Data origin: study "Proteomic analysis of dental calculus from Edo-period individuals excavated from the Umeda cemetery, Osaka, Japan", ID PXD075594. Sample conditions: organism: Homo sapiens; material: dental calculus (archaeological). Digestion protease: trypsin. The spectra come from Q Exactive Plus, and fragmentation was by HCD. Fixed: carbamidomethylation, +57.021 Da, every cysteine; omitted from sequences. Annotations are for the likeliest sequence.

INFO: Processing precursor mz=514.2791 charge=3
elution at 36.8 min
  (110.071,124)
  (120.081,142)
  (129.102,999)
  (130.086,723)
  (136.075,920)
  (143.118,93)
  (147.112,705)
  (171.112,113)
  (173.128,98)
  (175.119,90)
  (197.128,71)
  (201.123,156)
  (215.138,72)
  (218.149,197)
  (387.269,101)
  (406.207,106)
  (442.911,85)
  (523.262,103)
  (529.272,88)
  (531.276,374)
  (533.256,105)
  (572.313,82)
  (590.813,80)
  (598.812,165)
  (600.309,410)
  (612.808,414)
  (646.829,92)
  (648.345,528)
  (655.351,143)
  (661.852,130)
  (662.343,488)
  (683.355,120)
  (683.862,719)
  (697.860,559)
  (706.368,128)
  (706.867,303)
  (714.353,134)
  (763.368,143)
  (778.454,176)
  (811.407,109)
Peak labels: y1 (147.112); y2 (218.149); y7 (778.454); y12 3+ (442.911); b5 (529.272); b6 (600.309); b7 (763.368); b10 2+ (531.276); b11 2+ (612.808); b12 2+ (662.343); b13 2+ (697.860); y1-H2O (129.102); y1-NH3 (130.086); y2-NH3 (201.123); y12-NH3 2+ (655.351); a6 (572.313); internal-VA-CO (143.118); internal-VA (171.112); Imm-Y (136.075)
Assignment: VDRSAAYAARYVAK, very strong
Calculated monoisotopic mass: 1539.8158 Da
Backbone bonds with an ion: 8 of 13
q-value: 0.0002
Order not shown by the fragments: V1-D2, R3-A5, A8-R10